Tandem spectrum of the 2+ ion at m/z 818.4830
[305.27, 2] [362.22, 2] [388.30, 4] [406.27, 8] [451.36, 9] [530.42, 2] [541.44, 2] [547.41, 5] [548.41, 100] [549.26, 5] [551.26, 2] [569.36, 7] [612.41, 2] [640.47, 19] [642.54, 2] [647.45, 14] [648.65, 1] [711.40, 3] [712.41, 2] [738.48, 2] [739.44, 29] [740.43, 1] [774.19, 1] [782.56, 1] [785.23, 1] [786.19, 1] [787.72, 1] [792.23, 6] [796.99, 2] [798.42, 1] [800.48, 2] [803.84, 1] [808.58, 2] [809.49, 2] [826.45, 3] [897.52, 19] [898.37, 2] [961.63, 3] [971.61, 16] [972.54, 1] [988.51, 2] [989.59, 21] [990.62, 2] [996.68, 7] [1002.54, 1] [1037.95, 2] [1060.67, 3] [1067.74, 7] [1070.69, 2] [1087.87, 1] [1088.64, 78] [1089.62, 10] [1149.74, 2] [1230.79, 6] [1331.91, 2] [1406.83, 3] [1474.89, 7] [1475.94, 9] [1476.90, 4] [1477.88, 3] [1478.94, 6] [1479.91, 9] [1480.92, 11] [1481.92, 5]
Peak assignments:
- 451.36: y1 +K(tmtpro)
- 548.41: y2 +P
- 647.45: y3 +V
- 897.52: y5 +SY
- 996.68: y6 +V
- 1067.74: y7 +A
- 1230.79: y8 +Y
- 406.27: b1 +(tmtpro)-T
- 569.36: b2 +Y
- 640.47: b3 +A
- 739.44: b4 +V
- 826.45: b5 +S
- 989.59: b6 +Y
- 1088.64: b7 +V
- 551.26: b2-H2O
- 808.58: b5-H2O
- 971.61: b6-H2O
- 1070.69: b7-H2O
- 612.41: a3
- 711.40: a4
- 961.63: a6
- 1060.67: a7
- 549.26: y2 isotope
- 740.43: b4 isotope
- 898.37: y5 isotope
- 972.54: b6-H2O isotope
- 990.62: b6 isotope
- 1089.62: b7 isotope
Potential peptides:
1. (tmtpro)-TYAVSYVPK(tmtpro) (confidence 0.99)
Mods: a TMTpro tag on the N-terminus and a TMTpro tag on K9
Monoisotopic mass: 1634.9529 Da
Error: -0.9 ppm
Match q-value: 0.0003
Order taken from the database: none

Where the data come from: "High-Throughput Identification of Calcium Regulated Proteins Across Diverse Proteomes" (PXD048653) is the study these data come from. Species: Homo sapiens. HEK293T lysate mixed with EGTA, CaCl2, MgCl2 or both, heated 42-62 °C, soluble fraction collected; reduced, alkylated, SP3 cleanup, LysC/trypsin digestion, TMTpro labelling, fractionation; Orbitrap Eclipse LC-MS/MS. Conditions of this sample: strain: HEK293T; material: cell lysate, soluble fraction after heating; treatment: thermal gradient 42-62 °C (PISA); fraction: 2. Enzymatic digestion was performed using trypsin. How were the spectra acquired? On Orbitrap Eclipse, using CID. Expect fragment mass errors of up to 0.5 m/z.